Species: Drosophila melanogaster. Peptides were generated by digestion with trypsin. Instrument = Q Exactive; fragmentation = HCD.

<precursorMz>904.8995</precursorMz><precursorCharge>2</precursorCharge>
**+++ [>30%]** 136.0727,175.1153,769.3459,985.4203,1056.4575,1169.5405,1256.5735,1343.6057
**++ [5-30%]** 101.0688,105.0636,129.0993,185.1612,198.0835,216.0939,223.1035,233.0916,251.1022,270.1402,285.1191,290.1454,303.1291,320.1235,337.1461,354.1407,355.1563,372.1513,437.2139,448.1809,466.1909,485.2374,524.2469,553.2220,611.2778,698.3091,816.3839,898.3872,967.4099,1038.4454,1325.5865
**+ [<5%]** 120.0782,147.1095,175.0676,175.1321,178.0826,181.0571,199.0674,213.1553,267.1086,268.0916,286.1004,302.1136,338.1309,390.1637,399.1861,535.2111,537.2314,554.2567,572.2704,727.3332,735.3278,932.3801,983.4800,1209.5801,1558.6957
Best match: YSSQSSLASEASSSFDR
Match probability: 99%
Formula: C74H113N21O32; Calculated monoisotopic mass: 1807.7861 Da; Precursor mass error: -0.9 ppm; Matched intensity: 67%; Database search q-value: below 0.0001
Ion assignments: 120.08 (Imm-F) | 233.09 (b2-H2O) | 251.10 (b2) | 285.12 (internal SSQ-H2O) | 290.15 (y2) | 303.13 (internal SSQ) | 320.12 (b3-H2O) | 338.13 (b3) | 390.16 (internal SSQS) | 437.21 (y3) | 448.18 (b4-H2O) | 466.19 (b4) | 524.25 (y4) | 535.21 (b5-H2O) | 553.22 (b5) | 611.28 (y5) | 698.31 (y6) | 727.33 (y14-H2O^2) | 735.33 (b7-H2O) | 769.35 (y7) | 898.39 (y8) | 967.41 (y9-H2O) | 985.42 (y9) | 1038.45 (y10-H2O) | 1056.46 (y10) | 1169.54 (y11) | 1256.57 (y12) | 1325.59 (y13-H2O) | 1343.61 (y13) | 1558.70 (y15)